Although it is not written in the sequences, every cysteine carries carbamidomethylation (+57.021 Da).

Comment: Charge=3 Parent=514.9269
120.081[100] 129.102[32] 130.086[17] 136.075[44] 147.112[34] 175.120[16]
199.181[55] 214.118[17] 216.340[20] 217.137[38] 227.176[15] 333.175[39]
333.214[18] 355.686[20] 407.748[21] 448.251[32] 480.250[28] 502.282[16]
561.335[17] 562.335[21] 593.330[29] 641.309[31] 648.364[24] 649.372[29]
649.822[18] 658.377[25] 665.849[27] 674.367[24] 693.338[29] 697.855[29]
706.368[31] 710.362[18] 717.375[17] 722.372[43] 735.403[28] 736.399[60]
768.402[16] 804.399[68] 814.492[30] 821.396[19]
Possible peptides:
1) MLREYQELM(+15.99)SVK (99%)
Elemental formula: C66H111N17O21S2; Calculated monoisotopic mass: 1541.7582 Da; Mass error: +0.4 ppm
Peak annotations:
* 136.075 = Y immonium
* 722.372 = y6
* 217.137 = a2
* 147.112 = y1
* 129.102 = y1-H2O
* 641.309 = y10-NH3 2+
* 706.368 = y11 2+
* 693.338 = b5
* 697.855 = y11-NH3 2+
* 593.330 = y5
* 480.250 = y4
* 658.377 = y6-CH4SO
* 674.367 = y11-CH4SO 2+
* 821.396 = b6
* 649.822 = y10 2+
* 333.214 = y3
* 130.086 = y1-NH3
Probably mixed in: SGFSSISVSR/2 at m/z 513.76, with y1 175.120, y4 448.251, y5 561.335, y6 648.364, y7 735.403

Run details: Enzyme used for proteolysis: trypsin. What were the spectra measured on? Q Exactive HF.